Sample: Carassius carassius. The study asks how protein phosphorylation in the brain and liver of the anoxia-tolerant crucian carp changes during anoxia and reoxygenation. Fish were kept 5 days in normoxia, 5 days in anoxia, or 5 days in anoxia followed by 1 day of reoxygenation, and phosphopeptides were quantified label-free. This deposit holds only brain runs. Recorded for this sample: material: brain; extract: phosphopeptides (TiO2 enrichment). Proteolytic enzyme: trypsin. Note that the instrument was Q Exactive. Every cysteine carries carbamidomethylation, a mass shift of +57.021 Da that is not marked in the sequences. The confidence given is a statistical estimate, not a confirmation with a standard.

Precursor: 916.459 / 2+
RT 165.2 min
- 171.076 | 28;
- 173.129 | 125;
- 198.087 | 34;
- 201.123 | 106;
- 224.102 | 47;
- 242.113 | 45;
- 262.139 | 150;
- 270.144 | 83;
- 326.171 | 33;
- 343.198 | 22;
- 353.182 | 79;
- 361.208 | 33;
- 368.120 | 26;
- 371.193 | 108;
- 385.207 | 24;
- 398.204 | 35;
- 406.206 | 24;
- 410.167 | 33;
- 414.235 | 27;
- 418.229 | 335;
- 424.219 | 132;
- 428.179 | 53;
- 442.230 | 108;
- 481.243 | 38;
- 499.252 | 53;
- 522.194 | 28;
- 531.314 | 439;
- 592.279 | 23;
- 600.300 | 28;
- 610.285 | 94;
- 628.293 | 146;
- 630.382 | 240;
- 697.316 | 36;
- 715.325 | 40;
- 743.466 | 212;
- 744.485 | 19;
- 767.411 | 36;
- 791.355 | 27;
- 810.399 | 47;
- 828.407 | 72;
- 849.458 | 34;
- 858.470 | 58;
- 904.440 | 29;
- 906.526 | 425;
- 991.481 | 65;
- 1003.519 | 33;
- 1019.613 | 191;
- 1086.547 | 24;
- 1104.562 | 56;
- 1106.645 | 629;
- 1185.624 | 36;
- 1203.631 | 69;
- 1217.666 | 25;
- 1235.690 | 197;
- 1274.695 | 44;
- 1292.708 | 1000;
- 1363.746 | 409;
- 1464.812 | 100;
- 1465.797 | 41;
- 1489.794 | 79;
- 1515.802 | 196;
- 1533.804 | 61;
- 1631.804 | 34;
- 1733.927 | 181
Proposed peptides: {"SLS(+79.97)TAGESLYLVLGVDK": "98%"}
Modifications: phosphorylation on S3; Molecular formula: C78H131N18O30P; Share of listed intensity explained: 77%; Protein match: DnaJ homolog subfamily C member 5 (dnajc5ab, A0A6P6P559); Protein positions: 9-25; Order taken from the database: S1-L2, D16-K17
Peak labels:
* 173.129 = a2
* 201.123 = b2
* 262.139 = y2
* 270.144 = b3-H3PO4
* 343.198 = y3-H2O
* 361.208 = y3
* 368.120 = b3
* 371.193 = b4-H3PO4
* 385.207 = LGVD internal
* 418.229 = y4
* 442.230 = b5-H3PO4
* 499.252 = b6-H3PO4
* 522.194 = b5-H2O
* 531.314 = y5
* 628.293 = b7-H3PO4
* 630.382 = y6
* 715.325 = b8-H3PO4
* 743.466 = y7
* 767.411 = y15-H3PO4²⁺
* 828.407 = b9-H3PO4
* 906.526 = y8
* 991.481 = b10-H3PO4
* 1019.613 = y9
* 1104.562 = b11-H3PO4
* 1106.645 = y10
* 1203.631 = b12-H3PO4
* 1217.666 = y11-H2O
* 1235.690 = y11
* 1274.695 = y12-H2O
* 1292.708 = y12
* 1363.746 = y13
* 1533.804 = y15-H3PO4
* 1631.804 = y15